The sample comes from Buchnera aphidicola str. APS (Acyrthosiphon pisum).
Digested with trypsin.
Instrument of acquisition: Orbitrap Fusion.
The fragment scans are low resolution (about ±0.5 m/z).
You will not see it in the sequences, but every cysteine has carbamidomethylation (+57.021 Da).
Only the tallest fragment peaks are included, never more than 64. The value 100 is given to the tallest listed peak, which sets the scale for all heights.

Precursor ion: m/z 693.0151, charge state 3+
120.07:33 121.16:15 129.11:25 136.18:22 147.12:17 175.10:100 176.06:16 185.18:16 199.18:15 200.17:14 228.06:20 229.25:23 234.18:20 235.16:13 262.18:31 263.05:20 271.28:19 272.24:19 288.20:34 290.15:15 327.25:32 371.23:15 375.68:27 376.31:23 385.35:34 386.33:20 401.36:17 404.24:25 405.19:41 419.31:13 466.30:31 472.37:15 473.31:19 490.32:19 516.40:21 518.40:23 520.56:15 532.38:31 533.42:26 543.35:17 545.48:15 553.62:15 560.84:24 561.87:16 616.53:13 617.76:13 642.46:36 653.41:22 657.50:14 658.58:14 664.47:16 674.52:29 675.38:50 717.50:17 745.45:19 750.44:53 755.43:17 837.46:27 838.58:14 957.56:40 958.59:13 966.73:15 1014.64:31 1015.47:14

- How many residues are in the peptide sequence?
  Length: 19 residues.

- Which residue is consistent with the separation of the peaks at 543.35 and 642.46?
  A residue mass of 99.07, that of valine (V), matches the observed gap of 99.11.

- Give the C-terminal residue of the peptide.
  Arginine [R].

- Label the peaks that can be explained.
  175.10 is y1 | 272.24 is b5(2+) | 288.20 is y2 | 327.25 is y5(2+) | 371.23 is b3 | 401.36 is y3 | 419.31 is y7(2+) | 516.40 is y4 | 532.38 is y9(2+) | 543.35 is b5 | 560.84 is y10(2+) | 642.46 is b6 | 653.41 is y5 | 664.47 is b13(2+) | 750.44 is y6 | 755.43 is b7 | 837.46 is y7 | 838.58 is y7 13C | 957.56 is b9 | 958.59 is b9 13C | 1014.64 is b10 | 1015.47 is b10 13C

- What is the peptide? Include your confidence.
  VDRGDVISDGPESPHDILR [99%]

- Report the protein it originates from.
  DNA-directed RNA polymerase subunit beta' (rpoC, P57145), residues 1204 to 1222.

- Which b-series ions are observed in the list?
  b3, b5, b6, b7, b9, b10 and b13.